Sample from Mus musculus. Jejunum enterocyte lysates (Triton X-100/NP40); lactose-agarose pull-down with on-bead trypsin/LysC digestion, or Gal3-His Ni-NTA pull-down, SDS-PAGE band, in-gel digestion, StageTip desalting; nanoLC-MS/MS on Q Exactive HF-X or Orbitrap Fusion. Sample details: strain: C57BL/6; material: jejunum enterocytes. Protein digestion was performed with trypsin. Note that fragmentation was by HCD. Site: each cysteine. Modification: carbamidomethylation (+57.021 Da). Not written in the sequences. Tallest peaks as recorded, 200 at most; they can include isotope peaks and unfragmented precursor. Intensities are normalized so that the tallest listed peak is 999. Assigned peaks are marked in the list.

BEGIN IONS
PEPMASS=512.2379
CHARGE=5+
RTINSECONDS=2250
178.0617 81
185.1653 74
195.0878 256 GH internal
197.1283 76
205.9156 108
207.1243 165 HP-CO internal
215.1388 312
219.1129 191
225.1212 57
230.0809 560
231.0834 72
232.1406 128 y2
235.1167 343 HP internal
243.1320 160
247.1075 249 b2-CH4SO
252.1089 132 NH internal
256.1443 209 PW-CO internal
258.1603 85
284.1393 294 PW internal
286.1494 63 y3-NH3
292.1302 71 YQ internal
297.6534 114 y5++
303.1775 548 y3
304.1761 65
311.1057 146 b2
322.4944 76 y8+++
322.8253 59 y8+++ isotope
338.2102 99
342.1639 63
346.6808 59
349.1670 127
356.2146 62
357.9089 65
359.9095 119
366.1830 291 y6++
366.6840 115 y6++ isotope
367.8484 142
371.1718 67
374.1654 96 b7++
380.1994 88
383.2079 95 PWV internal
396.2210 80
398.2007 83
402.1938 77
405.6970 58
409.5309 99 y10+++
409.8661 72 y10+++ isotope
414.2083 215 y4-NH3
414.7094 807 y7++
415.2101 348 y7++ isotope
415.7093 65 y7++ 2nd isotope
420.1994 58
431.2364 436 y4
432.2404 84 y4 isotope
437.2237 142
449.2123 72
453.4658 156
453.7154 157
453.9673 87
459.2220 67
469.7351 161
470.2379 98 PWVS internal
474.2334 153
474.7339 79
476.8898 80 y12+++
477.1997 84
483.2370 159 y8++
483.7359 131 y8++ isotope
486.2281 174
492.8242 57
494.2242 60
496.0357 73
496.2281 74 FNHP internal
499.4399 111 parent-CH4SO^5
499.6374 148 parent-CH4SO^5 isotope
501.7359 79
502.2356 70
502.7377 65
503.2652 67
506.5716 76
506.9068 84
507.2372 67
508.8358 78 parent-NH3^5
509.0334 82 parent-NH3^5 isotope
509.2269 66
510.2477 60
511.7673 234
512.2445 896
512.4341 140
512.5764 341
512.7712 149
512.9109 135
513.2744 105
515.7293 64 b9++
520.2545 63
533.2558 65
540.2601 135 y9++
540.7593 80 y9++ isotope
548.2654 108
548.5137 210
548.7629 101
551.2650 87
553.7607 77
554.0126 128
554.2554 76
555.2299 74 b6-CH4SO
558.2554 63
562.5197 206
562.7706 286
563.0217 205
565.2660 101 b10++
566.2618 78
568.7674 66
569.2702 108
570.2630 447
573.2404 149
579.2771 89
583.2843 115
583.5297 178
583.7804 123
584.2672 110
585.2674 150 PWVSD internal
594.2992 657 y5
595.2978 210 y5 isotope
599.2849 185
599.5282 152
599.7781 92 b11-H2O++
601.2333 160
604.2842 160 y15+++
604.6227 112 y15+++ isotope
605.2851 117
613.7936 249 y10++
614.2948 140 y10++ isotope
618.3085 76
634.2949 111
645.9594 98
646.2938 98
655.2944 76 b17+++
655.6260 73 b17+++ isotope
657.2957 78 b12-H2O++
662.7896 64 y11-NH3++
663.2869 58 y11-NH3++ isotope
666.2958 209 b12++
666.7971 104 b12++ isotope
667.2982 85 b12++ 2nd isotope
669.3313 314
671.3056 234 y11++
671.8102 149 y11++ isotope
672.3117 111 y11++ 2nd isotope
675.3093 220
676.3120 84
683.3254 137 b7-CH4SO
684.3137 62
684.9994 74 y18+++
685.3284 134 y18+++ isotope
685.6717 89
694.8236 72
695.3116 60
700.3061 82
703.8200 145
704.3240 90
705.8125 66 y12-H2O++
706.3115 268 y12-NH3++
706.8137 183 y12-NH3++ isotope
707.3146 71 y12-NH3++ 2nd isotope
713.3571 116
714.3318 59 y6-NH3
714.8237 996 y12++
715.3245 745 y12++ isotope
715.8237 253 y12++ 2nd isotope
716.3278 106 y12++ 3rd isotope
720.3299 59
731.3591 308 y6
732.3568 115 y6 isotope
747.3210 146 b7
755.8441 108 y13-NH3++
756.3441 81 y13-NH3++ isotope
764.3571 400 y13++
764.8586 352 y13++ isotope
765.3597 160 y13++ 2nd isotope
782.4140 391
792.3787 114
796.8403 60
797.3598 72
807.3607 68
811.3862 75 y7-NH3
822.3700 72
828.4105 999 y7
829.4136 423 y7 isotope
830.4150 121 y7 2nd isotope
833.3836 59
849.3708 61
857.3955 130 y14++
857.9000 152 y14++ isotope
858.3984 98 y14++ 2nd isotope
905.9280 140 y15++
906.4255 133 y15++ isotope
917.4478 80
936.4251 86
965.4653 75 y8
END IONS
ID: YM(ox)GHGGKPWVSDFNHPHYQAGR, very high, 98%
Calculated monoisotopic mass: 2556.1505 Da | Share of listed intensity explained: 55% | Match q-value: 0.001 | Specificity: one end was not made by the enzyme